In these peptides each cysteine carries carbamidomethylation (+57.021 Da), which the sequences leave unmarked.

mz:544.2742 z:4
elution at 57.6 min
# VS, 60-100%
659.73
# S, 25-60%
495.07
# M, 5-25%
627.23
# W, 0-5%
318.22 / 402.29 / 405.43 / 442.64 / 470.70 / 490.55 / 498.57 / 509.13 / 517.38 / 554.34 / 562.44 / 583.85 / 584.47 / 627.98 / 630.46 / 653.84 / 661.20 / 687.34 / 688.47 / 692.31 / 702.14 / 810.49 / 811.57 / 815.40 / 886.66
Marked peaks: y12++ = 627.23; y8+ = 810.49; y8+ iso1 = 811.57
Plausible peptides:
* TPPPSQGKGAEGQKPGFGYGGR isolated at M+1 [30%]
* TPPPSQGKGAEGQ[+0.9840]KPGFGYGGR [20%]
* TPPPSQ[+0.9840]GKGAEGQKPGFGYGGR [5%]
Neutral mass: 2173.068 Da (M+1 peak)

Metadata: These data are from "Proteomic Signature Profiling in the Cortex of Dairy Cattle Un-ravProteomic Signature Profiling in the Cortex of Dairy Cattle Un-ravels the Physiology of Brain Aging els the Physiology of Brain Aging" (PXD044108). Sample from Bos taurus. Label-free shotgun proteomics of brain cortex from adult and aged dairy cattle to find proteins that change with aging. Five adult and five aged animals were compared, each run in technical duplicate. The sample: material: brain cortex; health: healthy; treatment: aged (16-24 years). Proteolysis was carried out with trypsin. Note that the data were acquired on LTQ Orbitrap with CID fragmentation. Fragments were measured at unit resolution, so match them within 0.5 m/z.